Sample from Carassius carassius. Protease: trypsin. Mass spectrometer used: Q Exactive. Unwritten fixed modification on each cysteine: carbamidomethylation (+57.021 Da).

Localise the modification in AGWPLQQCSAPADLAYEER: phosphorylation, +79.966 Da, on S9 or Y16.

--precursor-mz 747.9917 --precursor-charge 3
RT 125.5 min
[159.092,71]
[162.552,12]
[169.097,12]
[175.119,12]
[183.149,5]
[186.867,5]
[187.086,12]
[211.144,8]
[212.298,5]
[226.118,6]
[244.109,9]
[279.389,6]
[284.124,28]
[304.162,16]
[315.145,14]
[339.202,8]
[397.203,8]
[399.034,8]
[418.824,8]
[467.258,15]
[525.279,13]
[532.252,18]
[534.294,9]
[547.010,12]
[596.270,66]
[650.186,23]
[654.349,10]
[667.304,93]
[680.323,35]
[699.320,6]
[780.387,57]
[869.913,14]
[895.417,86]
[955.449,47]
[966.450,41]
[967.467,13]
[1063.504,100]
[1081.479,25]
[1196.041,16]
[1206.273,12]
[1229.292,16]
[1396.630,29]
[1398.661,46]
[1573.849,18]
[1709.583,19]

y5 at 667.304, y7 at 895.417 and y9 at 1063.504 can be matched with the modification on S9, but not with it on Y16. The modification is placed on S9, which gives AGWPLQQCS[Phospho]APADLAYEER.

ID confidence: confident, 99%
Peak assignments: 1063.50 -> y9; 667.30 -> y5; 895.42 -> y7; 159.09 -> W immonium; 596.27 -> y4; 780.39 -> y6; 966.45 -> y8; 284.12 -> int PAD; 1081.48 -> b10-H3PO4; 532.25 -> y9²⁺; 304.16 -> y2; 467.26 -> int PLQQ; 315.15 -> b3; 525.28 -> b5; 175.12 -> y1; 169.10 -> int AP; 244.11 -> int GW; 339.20 -> int PLQ; 211.14 -> int PL; 183.15 -> int PL-CO